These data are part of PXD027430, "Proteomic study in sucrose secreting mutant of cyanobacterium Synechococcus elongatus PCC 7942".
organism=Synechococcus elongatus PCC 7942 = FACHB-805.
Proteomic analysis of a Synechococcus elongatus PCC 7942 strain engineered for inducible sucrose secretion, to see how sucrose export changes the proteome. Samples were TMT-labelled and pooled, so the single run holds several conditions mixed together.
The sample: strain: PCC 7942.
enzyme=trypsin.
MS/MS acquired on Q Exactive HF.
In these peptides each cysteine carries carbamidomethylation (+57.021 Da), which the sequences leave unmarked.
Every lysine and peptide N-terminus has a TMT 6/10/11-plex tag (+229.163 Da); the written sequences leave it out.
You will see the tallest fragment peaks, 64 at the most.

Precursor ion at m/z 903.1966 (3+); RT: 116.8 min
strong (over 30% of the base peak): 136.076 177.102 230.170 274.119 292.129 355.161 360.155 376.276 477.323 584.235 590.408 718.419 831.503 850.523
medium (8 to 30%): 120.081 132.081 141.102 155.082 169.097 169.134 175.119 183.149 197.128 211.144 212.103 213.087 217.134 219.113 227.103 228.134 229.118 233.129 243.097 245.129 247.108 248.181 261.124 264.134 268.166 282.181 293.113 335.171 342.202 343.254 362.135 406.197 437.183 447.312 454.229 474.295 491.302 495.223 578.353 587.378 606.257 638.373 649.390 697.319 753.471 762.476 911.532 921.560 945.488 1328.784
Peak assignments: 376.276 y1 +K, 447.312 y2 +A, 578.353 y3 +M, 649.390 y4 +A, 762.476 y5 +L, 1328.784 y10, 343.254 b1 +L, 474.295 b2 +M, 587.378 b3 +L, 718.419 b4 +M, 831.503 b5 +I, 268.166 int. IPG, 355.161 int. PEQ, 454.229 int. VPEQ, 230.170 cleaved tag
Potential peptides:
- LMLMIPGPTPVPEQVLLAMAK, probability 99%
Elemental formula: C119[13C]8H217N25[15N]2O30S3
Monoisotopic mass: 2706.5656 Da
Matched intensity: 29%
Bonds covered: 11 of 20
Protein: Serine--glyoxylate transaminase (Synpcc7942_0191, Q31RU6)
Location: 5-25
Order not fixed by the main ion series: P6-V11, P12-L16